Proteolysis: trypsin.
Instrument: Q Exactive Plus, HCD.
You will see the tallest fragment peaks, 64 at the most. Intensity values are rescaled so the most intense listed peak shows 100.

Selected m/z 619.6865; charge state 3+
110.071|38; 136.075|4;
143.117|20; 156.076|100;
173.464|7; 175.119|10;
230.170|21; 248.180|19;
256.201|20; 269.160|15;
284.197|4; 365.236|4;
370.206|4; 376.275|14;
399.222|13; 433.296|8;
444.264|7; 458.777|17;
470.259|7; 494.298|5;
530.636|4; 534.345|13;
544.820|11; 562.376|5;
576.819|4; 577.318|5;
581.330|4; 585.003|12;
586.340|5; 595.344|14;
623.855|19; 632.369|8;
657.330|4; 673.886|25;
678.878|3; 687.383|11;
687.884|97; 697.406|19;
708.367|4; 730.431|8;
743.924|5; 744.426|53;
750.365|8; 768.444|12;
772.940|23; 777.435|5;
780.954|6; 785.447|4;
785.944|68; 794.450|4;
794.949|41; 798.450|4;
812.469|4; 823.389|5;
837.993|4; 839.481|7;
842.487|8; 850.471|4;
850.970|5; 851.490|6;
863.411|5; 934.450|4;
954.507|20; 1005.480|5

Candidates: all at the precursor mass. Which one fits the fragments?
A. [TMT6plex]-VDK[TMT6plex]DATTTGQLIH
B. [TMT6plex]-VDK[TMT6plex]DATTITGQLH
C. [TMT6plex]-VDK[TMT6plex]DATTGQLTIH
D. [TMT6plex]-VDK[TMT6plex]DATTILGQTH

It is C, [TMT6plex]-VDK[TMT6plex]DATTGQLTIH. Ion matches (b and y): 9 for A, 9 for B, 13 for C and 7 for D.

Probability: 0.99
Assignments:
imm H	110.071
y1+	156.076
whole tag	230.170
y2+	269.160
y3+	370.206
b2+	444.264
b4++	458.777
b5++	494.298
b6++	544.820
b7-H2O++	586.340
b7++	595.344
b8++	623.855
b9-H2O++	678.878
b9++	687.884
b10++	744.426
b11-H2O++	785.944
b11++	794.949
b12-H2O++	842.487
b12++	851.490